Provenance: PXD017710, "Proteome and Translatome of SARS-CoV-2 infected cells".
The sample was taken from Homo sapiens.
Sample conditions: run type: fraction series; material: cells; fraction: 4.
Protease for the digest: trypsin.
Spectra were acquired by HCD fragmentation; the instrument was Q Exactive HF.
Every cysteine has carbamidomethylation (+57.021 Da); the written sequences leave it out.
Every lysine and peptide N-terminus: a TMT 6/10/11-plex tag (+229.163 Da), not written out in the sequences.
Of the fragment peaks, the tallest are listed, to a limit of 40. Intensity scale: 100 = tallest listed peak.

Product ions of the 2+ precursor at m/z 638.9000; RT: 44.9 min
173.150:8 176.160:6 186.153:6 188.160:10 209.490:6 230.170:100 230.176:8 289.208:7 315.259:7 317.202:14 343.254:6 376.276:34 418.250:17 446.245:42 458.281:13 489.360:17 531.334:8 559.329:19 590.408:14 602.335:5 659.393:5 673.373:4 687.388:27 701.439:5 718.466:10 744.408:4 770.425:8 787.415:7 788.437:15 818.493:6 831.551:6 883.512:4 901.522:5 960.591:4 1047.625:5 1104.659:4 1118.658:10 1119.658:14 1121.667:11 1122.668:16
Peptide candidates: {"SEIQTLK": "near certain"}
Molecular formula: C51[13C]8H103N11[15N]2O17 | Monoisotopic mass: 1275.7804 Da | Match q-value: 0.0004 | Protein: E3 ubiquitin/ISG15 ligase TRIM25 (TRIM25, Q14258) | Location: 286-292 | Taxon: Homo sapiens | Observed mass: 1275.785 Da | Order not fixed by the main ion series: none
Ions assigned:
376.276 y1
489.360 y2
590.408 y3
718.466 y4
831.551 y5
960.591 y6
317.202 b1
446.245 b2
559.329 b3
687.388 b4
788.437 b5
901.522 b6
701.439 y4-17
770.425 b5-18
883.512 b6-18
289.208 a1
418.250 a2
531.334 a3
659.393 a4
230.170 intact tag